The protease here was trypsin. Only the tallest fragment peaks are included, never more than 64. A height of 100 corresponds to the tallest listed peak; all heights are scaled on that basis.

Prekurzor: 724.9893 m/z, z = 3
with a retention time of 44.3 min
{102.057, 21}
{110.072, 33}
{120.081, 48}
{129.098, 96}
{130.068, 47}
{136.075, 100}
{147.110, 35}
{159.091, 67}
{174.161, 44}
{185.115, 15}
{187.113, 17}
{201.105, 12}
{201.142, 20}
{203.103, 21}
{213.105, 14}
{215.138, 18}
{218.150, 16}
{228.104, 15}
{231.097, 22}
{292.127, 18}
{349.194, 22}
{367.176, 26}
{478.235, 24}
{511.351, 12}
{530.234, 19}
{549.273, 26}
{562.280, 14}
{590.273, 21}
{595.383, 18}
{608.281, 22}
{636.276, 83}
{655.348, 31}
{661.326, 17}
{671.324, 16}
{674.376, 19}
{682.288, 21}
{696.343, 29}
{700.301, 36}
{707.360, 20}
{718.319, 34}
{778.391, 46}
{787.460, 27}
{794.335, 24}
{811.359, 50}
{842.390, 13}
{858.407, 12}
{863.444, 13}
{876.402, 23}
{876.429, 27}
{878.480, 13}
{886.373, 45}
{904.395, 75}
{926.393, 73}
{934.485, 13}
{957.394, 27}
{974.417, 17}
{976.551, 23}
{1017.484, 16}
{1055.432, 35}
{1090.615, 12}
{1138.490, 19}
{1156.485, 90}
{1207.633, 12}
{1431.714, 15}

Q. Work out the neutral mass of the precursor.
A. 2171.946 Da, obtained as 3 × (m/z − 1.00728).

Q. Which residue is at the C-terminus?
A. K = lysine.

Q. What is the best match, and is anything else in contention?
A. TQHYSTWITEDDFAEMAK, 0.99

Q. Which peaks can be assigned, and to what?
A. 136.075 Imm-Y, 1156.485 y10, 904.395 b7, 926.393 y8, 159.091 Imm-W, 811.359 y7, 120.081 Imm-F, 886.373 b7-H2O, 700.301 b6-H2O, 147.110 y1, 1055.432 y9, 718.319 b6, 110.072 Imm-H, 696.343 y6, 367.176 b3, 549.273 y5, 478.235 y4, 794.335 y7-NH3, 876.402 a7, 349.194 y3, 231.097 TE internal, 203.103 TE-CO internal, 530.234 b4, 1138.490 y10-H2O, 215.138 IT internal, 218.150 y2, 1017.484 b8

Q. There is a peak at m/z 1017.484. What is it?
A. m/z 1017.484 is assigned as b8, that is, the first 8 residues (TQHYSTWI), charge 1+.

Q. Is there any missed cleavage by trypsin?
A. No.